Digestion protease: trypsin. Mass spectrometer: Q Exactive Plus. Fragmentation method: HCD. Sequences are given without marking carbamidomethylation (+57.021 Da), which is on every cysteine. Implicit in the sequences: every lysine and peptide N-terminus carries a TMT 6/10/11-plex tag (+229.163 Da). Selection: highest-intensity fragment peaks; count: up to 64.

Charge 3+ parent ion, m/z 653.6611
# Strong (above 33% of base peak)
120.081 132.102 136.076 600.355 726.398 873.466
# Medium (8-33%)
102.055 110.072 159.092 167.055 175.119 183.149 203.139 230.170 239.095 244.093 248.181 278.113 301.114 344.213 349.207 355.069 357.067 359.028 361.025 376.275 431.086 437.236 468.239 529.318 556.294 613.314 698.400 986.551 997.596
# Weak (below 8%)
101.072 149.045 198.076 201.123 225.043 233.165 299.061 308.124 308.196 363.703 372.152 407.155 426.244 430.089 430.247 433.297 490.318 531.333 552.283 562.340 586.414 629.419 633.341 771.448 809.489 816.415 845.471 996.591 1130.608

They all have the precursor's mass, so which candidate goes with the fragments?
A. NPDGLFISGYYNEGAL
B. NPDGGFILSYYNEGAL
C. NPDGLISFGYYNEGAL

Candidate A. Matching b and y ions: 9 for A, 6 for B and 7 for C.

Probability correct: 99%
Fragment annotation: imm. E 102.06 | imm. F 120.08 | y1 132.10 | imm. Y 136.08 | internal IS 201.12 | y2 203.14 | tag ion 230.17 | internal NE 244.09 | internal YN 278.11 | internal NEG 301.11 | internal SGY 308.12 | b1 344.21 | internal NEGA 372.15 | internal YNE 407.16 | b3 556.29 | b4 613.31 | a5 698.40 | b5 726.40 | a6 845.47 | b6 873.47 | b7 986.55 | b9 1130.61